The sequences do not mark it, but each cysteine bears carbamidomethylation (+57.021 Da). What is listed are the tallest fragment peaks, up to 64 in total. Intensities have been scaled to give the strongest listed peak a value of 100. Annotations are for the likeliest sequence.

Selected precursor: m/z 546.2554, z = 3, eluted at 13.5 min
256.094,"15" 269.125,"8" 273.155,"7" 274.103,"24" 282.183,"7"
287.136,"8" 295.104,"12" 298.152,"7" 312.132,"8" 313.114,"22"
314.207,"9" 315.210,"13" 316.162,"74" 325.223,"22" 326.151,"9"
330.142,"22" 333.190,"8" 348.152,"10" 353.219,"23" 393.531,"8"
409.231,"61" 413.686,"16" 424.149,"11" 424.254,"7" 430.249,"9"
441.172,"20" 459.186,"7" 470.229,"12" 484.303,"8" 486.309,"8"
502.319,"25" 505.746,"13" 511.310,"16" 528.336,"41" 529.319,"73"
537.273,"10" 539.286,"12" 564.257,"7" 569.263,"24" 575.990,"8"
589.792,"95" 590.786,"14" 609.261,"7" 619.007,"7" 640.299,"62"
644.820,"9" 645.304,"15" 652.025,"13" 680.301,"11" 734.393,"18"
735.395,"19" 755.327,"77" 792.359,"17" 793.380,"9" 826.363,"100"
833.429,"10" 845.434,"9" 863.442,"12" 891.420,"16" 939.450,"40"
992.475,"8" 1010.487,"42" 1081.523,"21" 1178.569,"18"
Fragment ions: 409.231 y3 +PHR, 569.263 y4 +C, 640.299 y5 +A, 755.327 y6 +D, 826.363 y7 +A, 413.686 y7 2+, 939.450 y8 +L, 470.229 y8 2+, 1010.487 y9 +A, 505.746 y9 2+, 1081.523 y10 +A, 1178.569 y11 +P, 589.792 y11 2+, 274.103 b3 +DGT, 459.186 b5 +GQ, 992.475 y9-H2O, 644.820 y12-H2O 2+, 645.304 y12-NH3 2+, 256.094 b3-H2O, 313.114 b4-H2O, 441.172 b5-H2O, 609.261 b7-H2O, 680.301 b8-H2O, 793.380 b9-H2O, 269.125 int(TGQ-H2O), 287.136 int(TGQ), 353.219 int(PAAL), 424.254 int(PAALA), 539.286 int(PAALAD)
Peptide call: DGTGQPAALADACPHR [firm]
Modified residues: only the fixed ones
Calculated monoisotopic mass: 1635.7424 Da
Mass error: +1.2 ppm
Matched intensity: 58%
Backbone bonds with an ion: 10 of 15
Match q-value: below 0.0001

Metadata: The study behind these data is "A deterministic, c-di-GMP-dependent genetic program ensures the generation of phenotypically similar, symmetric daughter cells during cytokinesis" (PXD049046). Sample from Myxococcus xanthus. Recorded for this sample: material: cells; treatment: biotin 100 µM and cephalexin 35 µg/ml; time: 4 h; medium: 1% CTT liquid medium; extract: streptavidin enrichment of biotinylated proteins, on-bead tryptic digest. Enzyme used for proteolysis: trypsin. Acquisition: HCD on Orbitrap Exploris 480.